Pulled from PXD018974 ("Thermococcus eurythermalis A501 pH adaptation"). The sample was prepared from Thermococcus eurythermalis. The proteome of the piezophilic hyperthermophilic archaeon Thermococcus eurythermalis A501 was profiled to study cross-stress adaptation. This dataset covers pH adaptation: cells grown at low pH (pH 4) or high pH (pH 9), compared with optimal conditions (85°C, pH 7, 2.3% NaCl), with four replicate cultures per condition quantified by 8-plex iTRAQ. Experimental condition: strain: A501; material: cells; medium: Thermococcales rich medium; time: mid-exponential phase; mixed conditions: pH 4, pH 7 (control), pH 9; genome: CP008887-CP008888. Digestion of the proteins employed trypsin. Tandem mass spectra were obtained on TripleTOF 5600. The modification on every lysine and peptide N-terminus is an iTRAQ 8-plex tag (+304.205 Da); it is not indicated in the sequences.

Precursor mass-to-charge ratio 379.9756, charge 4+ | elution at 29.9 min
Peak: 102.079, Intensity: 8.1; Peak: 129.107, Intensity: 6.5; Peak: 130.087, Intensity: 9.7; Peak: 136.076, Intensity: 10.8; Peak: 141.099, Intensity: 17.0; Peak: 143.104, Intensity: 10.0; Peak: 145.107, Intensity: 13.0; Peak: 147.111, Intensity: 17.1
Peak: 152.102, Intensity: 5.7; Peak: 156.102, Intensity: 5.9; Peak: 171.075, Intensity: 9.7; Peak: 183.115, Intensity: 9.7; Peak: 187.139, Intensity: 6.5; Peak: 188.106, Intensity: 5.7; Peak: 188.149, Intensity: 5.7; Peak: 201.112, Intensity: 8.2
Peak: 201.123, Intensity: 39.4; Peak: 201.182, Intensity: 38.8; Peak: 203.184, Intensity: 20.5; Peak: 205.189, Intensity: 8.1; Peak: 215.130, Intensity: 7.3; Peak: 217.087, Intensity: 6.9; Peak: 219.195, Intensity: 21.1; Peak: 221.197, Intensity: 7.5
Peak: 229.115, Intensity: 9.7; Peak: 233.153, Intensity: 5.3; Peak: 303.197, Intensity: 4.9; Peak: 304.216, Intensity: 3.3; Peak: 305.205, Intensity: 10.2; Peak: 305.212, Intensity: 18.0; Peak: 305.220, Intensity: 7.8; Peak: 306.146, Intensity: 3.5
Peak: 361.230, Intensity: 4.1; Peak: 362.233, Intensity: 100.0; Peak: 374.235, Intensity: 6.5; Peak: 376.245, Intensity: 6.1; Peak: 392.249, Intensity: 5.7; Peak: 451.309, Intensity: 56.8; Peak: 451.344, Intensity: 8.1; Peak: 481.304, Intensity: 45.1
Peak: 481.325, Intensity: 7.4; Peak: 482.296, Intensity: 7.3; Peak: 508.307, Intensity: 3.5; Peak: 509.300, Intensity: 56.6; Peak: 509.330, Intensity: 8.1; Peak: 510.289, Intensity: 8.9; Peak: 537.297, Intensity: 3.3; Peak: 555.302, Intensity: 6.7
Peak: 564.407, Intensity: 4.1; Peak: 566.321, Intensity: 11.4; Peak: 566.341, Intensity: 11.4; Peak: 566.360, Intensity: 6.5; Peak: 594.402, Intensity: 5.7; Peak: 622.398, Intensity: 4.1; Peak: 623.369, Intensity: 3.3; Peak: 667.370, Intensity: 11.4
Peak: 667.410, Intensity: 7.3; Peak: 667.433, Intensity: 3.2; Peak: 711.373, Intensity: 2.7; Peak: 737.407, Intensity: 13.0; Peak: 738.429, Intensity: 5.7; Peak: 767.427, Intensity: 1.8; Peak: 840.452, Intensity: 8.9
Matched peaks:
- 305.212: whole tag
- 362.233: b1
- 451.309: y1
- 481.304: a2
- 509.300: b2
- 566.341: y2
- 737.407: b4
Peptide call: GFIDLTDK
Reliability: confident
Runners-up: none
Modifications: only the fixed ones
Intensity explained: 38%
Bond coverage: 5 of 7
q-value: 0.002
Source protein: AsnC family transcriptional regulator (TEU_04280, A0A097QT32)
Measured neutral mass: 1515.873 Da
Residues whose order the peaks leave open: I3-D4, L5-T6